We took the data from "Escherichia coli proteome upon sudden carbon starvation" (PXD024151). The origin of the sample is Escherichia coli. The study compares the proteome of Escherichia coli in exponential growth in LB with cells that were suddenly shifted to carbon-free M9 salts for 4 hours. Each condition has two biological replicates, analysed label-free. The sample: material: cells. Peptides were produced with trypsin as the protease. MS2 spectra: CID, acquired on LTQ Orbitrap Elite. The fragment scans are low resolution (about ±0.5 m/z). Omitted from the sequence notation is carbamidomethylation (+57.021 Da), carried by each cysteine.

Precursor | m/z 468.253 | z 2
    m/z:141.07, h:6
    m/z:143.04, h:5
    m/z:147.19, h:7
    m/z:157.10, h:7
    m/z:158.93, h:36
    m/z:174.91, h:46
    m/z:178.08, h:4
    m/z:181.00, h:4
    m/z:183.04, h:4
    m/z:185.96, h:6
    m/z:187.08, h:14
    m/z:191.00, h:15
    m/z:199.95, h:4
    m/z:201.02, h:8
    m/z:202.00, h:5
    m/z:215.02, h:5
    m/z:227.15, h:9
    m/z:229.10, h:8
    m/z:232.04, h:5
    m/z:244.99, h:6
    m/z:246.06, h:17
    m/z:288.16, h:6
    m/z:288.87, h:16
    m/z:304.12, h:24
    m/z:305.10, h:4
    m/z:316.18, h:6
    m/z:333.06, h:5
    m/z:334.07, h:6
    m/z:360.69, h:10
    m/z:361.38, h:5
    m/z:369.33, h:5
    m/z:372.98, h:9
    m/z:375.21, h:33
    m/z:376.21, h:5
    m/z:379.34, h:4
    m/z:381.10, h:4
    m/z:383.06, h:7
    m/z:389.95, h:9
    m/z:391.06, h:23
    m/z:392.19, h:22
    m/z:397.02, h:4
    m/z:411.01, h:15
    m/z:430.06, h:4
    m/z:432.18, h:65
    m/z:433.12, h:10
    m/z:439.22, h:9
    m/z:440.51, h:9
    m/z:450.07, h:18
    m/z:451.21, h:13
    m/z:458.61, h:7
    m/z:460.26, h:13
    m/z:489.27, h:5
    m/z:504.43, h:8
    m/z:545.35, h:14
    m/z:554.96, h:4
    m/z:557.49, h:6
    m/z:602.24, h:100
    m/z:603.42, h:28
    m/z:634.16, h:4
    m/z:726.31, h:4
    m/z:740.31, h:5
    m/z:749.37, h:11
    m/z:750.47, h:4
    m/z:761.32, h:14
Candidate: DAFGIKER
Probability correct: 0.99
Elemental formula: C41H66N12O13 | Theoretical neutral mass: 934.4872 Da | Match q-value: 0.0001 | Taxon: Escherichia coli | Observed mass: 934.491 Da | Order not fixed by the main ion series: D1-A2
Marked peaks:
    m/z:141.07, h:6, annotation:unassigned
    m/z:143.04, h:5, annotation:unassigned
    m/z:147.19, h:7, annotation:unassigned
    m/z:157.10, h:7, annotation:y1-H2O
    m/z:158.93, h:36, annotation:a2
    m/z:174.91, h:46, annotation:y1
    m/z:178.08, h:4, annotation:unassigned
    m/z:181.00, h:4, annotation:unassigned
    m/z:183.04, h:4, annotation:unassigned
    m/z:185.96, h:6, annotation:unassigned
    m/z:187.08, h:14, annotation:b2
    m/z:191.00, h:15, annotation:unassigned
    m/z:199.95, h:4, annotation:unassigned
    m/z:201.02, h:8, annotation:unassigned
    m/z:202.00, h:5, annotation:unassigned
    m/z:215.02, h:5, annotation:unassigned
    m/z:227.15, h:9, annotation:unassigned
    m/z:229.10, h:8, annotation:unassigned
    m/z:232.04, h:5, annotation:unassigned
    m/z:244.99, h:6, annotation:unassigned
    m/z:246.06, h:17, annotation:unassigned
    m/z:288.16, h:6, annotation:unassigned
    m/z:288.87, h:16, annotation:unassigned
    m/z:304.12, h:24, annotation:y2
    m/z:305.10, h:4, annotation:unassigned
    m/z:316.18, h:6, annotation:unassigned
    m/z:333.06, h:5, annotation:unassigned
    m/z:334.07, h:6, annotation:b3
    m/z:360.69, h:10, annotation:unassigned
    m/z:361.38, h:5, annotation:unassigned
    m/z:369.33, h:5, annotation:unassigned
    m/z:372.98, h:9, annotation:unassigned
    m/z:375.21, h:33, annotation:y6 2+
    m/z:376.21, h:5, annotation:unassigned
    m/z:379.34, h:4, annotation:unassigned
    m/z:381.10, h:4, annotation:unassigned
    m/z:383.06, h:7, annotation:unassigned
    m/z:389.95, h:9, annotation:unassigned
    m/z:391.06, h:23, annotation:b4
    m/z:392.19, h:22, annotation:unassigned
    m/z:397.02, h:4, annotation:unassigned
    m/z:411.01, h:15, annotation:unassigned
    m/z:430.06, h:4, annotation:unassigned
    m/z:432.18, h:65, annotation:y3
    m/z:433.12, h:10, annotation:y3 M+1
    m/z:439.22, h:9, annotation:unassigned
    m/z:440.51, h:9, annotation:unassigned
    m/z:450.07, h:18, annotation:unassigned
    m/z:451.21, h:13, annotation:unassigned
    m/z:458.61, h:7, annotation:unassigned
    m/z:460.26, h:13, annotation:unassigned
    m/z:489.27, h:5, annotation:unassigned
    m/z:504.43, h:8, annotation:unassigned
    m/z:545.35, h:14, annotation:y4
    m/z:554.96, h:4, annotation:unassigned
    m/z:557.49, h:6, annotation:unassigned
    m/z:602.24, h:100, annotation:y5
    m/z:603.42, h:28, annotation:y5 M+1
    m/z:634.16, h:4, annotation:unassigned
    m/z:726.31, h:4, annotation:unassigned
    m/z:740.31, h:5, annotation:unassigned
    m/z:749.37, h:11, annotation:y6
    m/z:750.47, h:4, annotation:y6 M+1
    m/z:761.32, h:14, annotation:b7